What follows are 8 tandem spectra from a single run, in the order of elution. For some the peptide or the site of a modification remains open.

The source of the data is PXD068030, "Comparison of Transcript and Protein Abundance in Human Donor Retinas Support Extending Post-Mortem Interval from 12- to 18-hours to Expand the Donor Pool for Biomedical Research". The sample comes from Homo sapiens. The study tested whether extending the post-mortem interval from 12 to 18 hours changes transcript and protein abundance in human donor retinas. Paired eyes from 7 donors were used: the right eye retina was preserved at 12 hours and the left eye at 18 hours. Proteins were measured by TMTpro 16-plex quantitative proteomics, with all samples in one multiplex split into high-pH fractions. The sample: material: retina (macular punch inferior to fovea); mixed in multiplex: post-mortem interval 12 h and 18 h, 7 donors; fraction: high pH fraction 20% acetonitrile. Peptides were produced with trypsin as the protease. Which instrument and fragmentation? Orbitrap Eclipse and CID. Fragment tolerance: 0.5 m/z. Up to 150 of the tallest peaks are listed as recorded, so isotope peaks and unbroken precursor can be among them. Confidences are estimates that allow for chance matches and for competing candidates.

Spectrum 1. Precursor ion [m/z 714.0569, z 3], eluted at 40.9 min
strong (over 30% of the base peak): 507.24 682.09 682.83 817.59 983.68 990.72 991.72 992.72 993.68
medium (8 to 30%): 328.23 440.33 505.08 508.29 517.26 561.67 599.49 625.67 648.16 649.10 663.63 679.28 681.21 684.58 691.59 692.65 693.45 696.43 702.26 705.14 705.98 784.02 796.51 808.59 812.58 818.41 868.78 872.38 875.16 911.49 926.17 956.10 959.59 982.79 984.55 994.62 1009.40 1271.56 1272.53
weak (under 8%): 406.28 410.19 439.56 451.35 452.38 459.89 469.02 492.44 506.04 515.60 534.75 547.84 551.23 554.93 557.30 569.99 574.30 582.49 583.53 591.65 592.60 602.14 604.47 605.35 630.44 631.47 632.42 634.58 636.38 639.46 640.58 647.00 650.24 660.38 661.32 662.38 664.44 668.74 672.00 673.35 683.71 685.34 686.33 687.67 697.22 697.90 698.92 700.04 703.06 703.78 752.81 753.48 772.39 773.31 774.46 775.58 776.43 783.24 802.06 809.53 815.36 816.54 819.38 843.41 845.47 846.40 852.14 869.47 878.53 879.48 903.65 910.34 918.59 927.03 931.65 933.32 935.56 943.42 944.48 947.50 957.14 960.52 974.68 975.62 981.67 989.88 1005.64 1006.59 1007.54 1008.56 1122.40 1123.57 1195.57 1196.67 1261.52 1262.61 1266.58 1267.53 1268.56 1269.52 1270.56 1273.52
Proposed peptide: [TMTpro]-SN[Deamidated]EK[TMTpro]EQLQGLNDR, 0.99
Annotated peaks: b2 507.24, b2 13C 508.29, y4 517.26, y5 574.30, b5²⁺ 599.49, b3 636.38, b6²⁺ 663.63, y6 702.26, b8²⁺ 784.02, y11-H2O²⁺ 808.59, b9²⁺ 812.58, y7 815.36, y11²⁺ 817.59, y12²⁺ 875.16, b11²⁺ 926.17, y8 943.42, y8 13C 944.48, b12²⁺ 983.68

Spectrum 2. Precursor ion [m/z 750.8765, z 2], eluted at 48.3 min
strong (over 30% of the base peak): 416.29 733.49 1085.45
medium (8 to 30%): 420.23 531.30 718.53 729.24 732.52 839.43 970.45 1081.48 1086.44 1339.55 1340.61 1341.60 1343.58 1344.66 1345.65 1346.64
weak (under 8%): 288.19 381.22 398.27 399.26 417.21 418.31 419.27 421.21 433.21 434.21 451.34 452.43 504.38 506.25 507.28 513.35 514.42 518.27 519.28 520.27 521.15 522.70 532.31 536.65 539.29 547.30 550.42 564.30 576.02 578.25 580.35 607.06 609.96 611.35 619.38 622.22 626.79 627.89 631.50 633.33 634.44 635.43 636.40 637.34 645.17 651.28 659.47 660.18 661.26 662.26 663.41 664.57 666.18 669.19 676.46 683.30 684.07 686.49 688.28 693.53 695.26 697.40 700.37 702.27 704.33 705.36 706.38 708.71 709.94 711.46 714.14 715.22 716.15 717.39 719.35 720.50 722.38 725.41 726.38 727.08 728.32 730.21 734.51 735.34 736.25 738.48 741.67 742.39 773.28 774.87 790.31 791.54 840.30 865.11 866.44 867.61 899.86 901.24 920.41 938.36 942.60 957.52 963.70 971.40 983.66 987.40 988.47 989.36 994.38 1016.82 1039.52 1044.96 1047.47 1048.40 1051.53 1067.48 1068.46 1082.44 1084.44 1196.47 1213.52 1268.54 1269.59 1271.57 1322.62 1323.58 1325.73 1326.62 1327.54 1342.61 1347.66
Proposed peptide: [TMTpro]-DSGFQMN[Deamidated]QLR, 0.99
Annotated peaks: y3-H2O 398.27, y3 416.29, y3 13C 417.21, b1 420.23, b1 13C 421.21, b2 507.28, y4 531.30, y4 13C 532.31, b3 564.30, y5 662.26, b4 711.46, y6 790.31, b5 839.43, b5 13C 840.30, b6 970.45, b6 13C 971.40, y8 994.38, b7-H2O 1067.48, y9 1081.48, y9 13C 1082.44, b7 1085.45, b7 13C 1086.44, b8-NH3 1196.47, b8 1213.52, b9 1326.62, b9 13C 1327.54

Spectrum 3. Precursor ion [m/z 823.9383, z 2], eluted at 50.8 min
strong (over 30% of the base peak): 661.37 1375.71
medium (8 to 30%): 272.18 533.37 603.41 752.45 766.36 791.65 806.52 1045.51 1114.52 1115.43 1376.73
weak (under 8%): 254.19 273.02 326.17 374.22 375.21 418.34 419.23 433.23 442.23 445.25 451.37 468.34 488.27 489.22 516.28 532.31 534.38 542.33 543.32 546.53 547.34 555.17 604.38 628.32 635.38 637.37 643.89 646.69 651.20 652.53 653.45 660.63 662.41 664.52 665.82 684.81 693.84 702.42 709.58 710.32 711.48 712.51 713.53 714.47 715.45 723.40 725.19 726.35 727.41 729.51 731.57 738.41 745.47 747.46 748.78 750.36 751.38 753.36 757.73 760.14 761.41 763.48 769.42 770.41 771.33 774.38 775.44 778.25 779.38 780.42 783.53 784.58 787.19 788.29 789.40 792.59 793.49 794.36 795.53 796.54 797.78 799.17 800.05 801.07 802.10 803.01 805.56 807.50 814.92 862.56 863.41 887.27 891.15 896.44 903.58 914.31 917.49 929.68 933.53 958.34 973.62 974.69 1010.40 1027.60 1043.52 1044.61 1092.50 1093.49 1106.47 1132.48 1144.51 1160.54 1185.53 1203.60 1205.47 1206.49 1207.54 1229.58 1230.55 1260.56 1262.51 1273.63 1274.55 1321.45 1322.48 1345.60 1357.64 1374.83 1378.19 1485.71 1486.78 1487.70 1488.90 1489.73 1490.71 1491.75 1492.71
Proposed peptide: [TMTpro]-LN[Deamidated]AGLQAASEDPR, 0.99
Annotated peaks: y2 272.18, b1 418.34, b1 13C 419.23, b2 533.37, b2 13C 534.38, y5 603.41, b3 604.38, b4 661.37, b4 13C 662.41, y7-H2O 727.41, b7 973.62, b7 13C 974.69, y10 1043.52, b8 1044.61, y11 1114.52, y11 13C 1115.43, y12 1229.58, y12 13C 1230.55, b11 1375.71, b11 13C 1376.73

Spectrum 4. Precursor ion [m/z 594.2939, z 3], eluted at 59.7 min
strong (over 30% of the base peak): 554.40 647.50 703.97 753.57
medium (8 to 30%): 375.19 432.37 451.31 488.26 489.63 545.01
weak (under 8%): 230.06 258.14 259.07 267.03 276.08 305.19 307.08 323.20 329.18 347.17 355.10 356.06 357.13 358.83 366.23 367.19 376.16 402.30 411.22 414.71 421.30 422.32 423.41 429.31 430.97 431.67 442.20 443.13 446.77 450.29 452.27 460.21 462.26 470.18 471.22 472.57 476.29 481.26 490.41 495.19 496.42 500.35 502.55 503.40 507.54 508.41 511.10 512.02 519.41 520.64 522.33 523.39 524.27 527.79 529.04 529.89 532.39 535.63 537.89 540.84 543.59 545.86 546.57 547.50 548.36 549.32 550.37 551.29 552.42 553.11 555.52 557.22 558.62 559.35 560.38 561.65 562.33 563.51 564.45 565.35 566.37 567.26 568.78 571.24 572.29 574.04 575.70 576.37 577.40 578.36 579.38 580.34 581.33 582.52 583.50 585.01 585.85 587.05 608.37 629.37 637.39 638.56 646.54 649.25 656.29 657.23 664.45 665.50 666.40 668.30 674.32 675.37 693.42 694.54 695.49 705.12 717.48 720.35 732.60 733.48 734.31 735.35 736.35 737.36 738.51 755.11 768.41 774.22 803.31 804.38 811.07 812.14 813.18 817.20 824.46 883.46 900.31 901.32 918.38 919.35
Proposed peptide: C[Carbamidomethyl]DVLWEDFHQK[TMTpro], 0.99
Annotated peaks: b2 276.08, a3 347.17, b3 375.19, b3 13C 376.16, y4²⁺ 432.37, y1 451.31, y1 13C 452.27, b4 488.26, y5²⁺ 489.63, y6²⁺ 554.40, y2-NH3 562.33, y2-NH3 13C 563.51, y2 579.38, y7²⁺ 647.50, b5 674.32, b5 13C 675.37, y8²⁺ 703.97, y9²⁺ 753.57, b6 803.31, b6 13C 804.38, y10²⁺ 811.07, b7 918.38, b7 13C 919.35

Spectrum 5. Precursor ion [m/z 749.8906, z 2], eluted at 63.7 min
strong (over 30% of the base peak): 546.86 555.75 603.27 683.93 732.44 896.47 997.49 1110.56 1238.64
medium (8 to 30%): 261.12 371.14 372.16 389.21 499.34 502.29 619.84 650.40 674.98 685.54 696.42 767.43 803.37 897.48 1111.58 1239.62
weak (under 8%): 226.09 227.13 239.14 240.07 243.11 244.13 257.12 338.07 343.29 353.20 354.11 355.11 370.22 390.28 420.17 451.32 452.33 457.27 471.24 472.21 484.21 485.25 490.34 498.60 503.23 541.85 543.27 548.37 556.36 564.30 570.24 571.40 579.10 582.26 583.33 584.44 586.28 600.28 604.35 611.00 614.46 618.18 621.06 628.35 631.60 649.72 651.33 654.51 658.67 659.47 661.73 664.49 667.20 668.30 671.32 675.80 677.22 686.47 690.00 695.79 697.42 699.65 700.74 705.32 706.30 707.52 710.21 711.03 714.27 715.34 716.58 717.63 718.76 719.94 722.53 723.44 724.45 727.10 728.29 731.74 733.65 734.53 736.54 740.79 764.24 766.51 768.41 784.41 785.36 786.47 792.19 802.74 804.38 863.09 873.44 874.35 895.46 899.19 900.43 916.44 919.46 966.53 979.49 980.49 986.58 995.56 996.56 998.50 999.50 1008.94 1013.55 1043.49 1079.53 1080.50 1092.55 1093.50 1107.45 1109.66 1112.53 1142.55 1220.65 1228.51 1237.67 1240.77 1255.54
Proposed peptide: [TMTpro]-DYIAETLQQN, 0.99
Annotated peaks: y2-H2O 243.11, y2 261.12, y3-H2O 371.14, y3-NH3 372.16, y3 389.21, y3 13C 390.28, b1 420.17, y4-NH3 485.25, y4 502.29, y4 13C 503.23, b2 583.33, b2 13C 584.44, y5-NH3 586.28, y5 603.27, y5 13C 604.35, b3 696.42, b3 13C 697.42, y6-NH3 715.34, y6 732.44, b4 767.43, b4 13C 768.41, y7-H2O 785.36, y7 803.37, y7 13C 804.38, b5 896.47, b5 13C 897.48, y8 916.44, b6-H2O 979.49, b6-H2O 13C 980.49, b6 997.49, b6 13C 998.50, y9 1079.53, y9 13C 1080.50, b7-H2O 1092.55, b7-H2O 13C 1093.50, b7 1110.56, b7 13C 1111.58, b8 1238.64, b8 13C 1239.62

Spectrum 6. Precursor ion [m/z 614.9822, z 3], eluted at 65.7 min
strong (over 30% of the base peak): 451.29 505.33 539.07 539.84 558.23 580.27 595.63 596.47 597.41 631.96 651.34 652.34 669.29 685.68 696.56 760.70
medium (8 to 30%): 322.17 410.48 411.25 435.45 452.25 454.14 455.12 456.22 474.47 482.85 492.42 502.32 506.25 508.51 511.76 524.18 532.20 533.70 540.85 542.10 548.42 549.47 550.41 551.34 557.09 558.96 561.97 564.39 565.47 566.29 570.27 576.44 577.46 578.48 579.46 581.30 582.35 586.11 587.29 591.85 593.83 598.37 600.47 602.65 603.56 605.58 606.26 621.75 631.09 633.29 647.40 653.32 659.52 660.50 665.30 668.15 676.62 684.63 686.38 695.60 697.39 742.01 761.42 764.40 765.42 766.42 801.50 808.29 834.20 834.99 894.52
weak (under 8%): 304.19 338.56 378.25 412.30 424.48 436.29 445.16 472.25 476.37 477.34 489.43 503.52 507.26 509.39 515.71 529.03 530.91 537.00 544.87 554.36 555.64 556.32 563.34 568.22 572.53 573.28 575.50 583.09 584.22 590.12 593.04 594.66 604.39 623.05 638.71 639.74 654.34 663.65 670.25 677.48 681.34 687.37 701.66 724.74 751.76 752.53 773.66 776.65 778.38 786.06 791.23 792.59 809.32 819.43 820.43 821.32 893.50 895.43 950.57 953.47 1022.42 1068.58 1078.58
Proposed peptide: [TMTpro]-SLPGC[Carbamidomethyl]QEIAEEFR at M+3, 0.80 / something else, 0.20
Annotated peaks: y2-H2O 304.19, y2 322.17, y3 451.29, y3 13C 452.25, b6²⁺ 474.47, b2 505.33, b7²⁺ 539.07, y4 580.27, b8²⁺ 595.63, b9²⁺ 631.09, y5-H2O 633.29, y5 651.34, b4 or y11-H2O²⁺ 659.52, b10²⁺ 695.60, y6 764.40, b5 819.43, y7 893.50

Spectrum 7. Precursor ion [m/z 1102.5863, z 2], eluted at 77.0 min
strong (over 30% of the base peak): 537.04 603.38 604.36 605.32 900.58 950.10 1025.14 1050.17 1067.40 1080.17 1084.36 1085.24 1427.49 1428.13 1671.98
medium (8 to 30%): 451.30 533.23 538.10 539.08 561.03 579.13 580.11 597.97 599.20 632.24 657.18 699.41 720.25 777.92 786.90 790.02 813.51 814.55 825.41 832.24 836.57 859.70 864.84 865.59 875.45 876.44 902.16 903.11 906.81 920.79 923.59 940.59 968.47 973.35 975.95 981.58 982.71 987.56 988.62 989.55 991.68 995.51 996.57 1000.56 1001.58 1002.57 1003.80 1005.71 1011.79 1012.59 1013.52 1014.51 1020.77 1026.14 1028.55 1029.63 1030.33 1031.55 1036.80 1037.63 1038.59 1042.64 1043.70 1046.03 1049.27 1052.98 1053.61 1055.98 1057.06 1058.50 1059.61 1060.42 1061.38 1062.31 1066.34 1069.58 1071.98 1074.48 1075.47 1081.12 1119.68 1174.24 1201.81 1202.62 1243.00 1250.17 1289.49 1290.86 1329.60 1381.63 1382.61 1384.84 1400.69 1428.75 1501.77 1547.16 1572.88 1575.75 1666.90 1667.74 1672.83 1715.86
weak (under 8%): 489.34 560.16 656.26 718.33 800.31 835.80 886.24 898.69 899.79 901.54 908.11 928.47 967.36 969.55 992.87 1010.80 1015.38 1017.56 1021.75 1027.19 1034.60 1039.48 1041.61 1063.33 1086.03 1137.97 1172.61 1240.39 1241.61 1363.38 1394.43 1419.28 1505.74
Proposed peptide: [TMTpro]-LAPITSDPTEATAVGAVEAS, 0.85 / something else, 0.15
Annotated peaks: b2 489.34, y6 533.23, y7 632.24, b4 699.41, y10 875.45, b7 1002.57, a9 1172.61, y13 1202.62, b10 1329.60, b11 1400.69, b12 1501.77, y16 1505.74, b13 1572.88, b14 1671.98, b14 13C 1672.83, y18 1715.86

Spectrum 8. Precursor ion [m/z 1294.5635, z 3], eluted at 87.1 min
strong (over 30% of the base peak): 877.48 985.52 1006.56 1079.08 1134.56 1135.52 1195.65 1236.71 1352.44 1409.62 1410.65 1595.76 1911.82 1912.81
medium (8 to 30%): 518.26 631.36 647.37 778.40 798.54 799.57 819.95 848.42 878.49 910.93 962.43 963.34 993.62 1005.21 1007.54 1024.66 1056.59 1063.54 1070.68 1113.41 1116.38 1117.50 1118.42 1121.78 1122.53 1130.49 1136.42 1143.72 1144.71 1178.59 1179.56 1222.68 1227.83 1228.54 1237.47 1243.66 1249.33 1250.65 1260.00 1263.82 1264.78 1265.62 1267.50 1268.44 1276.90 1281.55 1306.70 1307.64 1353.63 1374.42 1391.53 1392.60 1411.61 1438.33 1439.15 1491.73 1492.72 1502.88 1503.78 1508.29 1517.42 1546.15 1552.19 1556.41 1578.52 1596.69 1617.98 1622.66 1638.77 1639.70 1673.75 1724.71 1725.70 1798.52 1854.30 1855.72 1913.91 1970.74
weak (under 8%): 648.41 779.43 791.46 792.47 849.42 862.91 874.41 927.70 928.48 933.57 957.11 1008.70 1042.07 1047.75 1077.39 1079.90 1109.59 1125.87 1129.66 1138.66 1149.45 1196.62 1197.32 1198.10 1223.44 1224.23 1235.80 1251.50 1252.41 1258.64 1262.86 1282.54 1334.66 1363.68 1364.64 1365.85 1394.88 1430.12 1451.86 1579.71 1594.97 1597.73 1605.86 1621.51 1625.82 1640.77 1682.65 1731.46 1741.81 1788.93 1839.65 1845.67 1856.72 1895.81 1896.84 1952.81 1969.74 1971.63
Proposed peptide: [TMTpro]-NVEMVEGDQGQM[Oxidation]C[Carbamidomethyl]INMEWGAFGDNGC[Carbamidomethyl]LDDIR at M+1, 0.85 / something else, 0.15
Annotated peaks: y4 518.26, y5 631.36, b3 647.37, b3 13C 648.41, b4 778.40, b4 13C 779.43, y6 791.46, y14²⁺ 798.54, y7 848.42, y7 13C 849.42, y15²⁺ 862.91, b5 877.48, b5 13C 878.49, y16²⁺ 928.48, y8 962.43, y8 13C 963.34, y17²⁺ 985.52, b6 1006.56, b6 13C 1007.54, y18²⁺ 1042.07, b7 1063.54, y9 1077.39, b16²⁺ 1079.08, y10-NH3 1117.50, y10 1134.56, y10 13C 1135.52, b17²⁺ 1143.72, b8 1178.59, b8 13C 1179.56, y20²⁺ 1195.65, b18²⁺ 1236.71, y21²⁺ 1260.00, y11 1281.55, y11 13C 1282.54, b9 1306.70, b9 13C 1307.64, y12-H2O 1334.66, y23²⁺ or y12 1352.44, b10 1363.68, b10 13C 1364.64, b21²⁺ 1374.42, y13-NH3 1392.60, y13 1409.62, y13 13C 1410.65, y25²⁺ 1438.33, b11 1491.73, b11 13C 1492.72, y26²⁺ 1502.88, b24-H2O²⁺ 1508.29, b24²⁺ 1517.42, b25²⁺ 1546.15, y27²⁺ 1552.19, y14 1595.76, y14 13C 1596.69, y28²⁺ 1617.98, b26²⁺ 1625.82, b12 1638.77, b12 13C 1639.70, y15 1724.71, y15 13C 1725.70, y16 1855.72, y16 13C 1856.72, b14 1911.82, b14 13C 1912.81, y17-NH3 1952.81, y17 1969.74, y17 13C 1970.74